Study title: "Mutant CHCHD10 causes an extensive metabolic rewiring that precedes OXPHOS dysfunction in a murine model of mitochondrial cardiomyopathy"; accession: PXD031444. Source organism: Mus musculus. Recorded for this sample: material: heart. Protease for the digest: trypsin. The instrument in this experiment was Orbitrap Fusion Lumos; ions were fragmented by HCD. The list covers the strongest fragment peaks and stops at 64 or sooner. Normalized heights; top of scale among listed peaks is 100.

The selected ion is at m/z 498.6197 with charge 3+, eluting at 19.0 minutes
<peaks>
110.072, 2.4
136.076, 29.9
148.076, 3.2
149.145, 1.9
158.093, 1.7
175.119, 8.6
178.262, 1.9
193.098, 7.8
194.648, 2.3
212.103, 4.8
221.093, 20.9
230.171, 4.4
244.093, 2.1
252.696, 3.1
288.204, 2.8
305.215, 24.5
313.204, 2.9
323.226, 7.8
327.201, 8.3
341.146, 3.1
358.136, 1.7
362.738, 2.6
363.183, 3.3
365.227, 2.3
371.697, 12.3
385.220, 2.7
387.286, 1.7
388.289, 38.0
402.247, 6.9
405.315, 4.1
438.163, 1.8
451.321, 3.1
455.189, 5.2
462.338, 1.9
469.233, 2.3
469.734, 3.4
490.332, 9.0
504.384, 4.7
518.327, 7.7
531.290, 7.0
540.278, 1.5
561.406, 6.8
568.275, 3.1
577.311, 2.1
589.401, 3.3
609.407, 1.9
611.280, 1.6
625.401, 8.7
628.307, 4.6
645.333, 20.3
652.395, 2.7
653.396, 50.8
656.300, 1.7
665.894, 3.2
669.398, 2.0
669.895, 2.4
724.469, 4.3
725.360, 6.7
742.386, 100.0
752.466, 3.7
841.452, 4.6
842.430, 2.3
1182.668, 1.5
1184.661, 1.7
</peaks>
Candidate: YGK[TMTpro]VPNENIR (confidence 0.99)
Formula: C60[13C]7H109N17[15N]2O19
Calculated monoisotopic mass: 1492.8323 Da
Explained intensity: 74%
Backbone bonds with an ion: 9 of 9
Protein match: Histone-lysine N-methyltransferase Smyd1 (Smyd1, P97443)
Species: Mus musculus
Measured neutral mass: 1492.837 Da
Order taken from the database: none
Assignments:
136.076,Y immonium
158.093,y1-NH3+
175.119,y1+
193.098,a2+
212.103,internal PN
221.093,b2+
244.093,internal NE
288.204,y2+
305.215,tag ion
327.201,b3++
341.146,internal PNE
358.136,internal NEN
363.183,y6-NH3++
371.697,y6++
385.220,y3-NH3+
402.247,y3+
455.189,internal PNEN
462.338,internal GK[TMTpro]-CO
490.332,internal GK[TMTpro]
531.290,y4+
568.275,internal PNENI
589.401,internal GK[TMTpro]V
625.401,a3+
628.307,y5-NH3+
645.333,y5+
653.396,b3+
665.894,y9++
724.469,a4+
725.360,y6-NH3+
742.386,y6+
752.466,b4+
841.452,y7+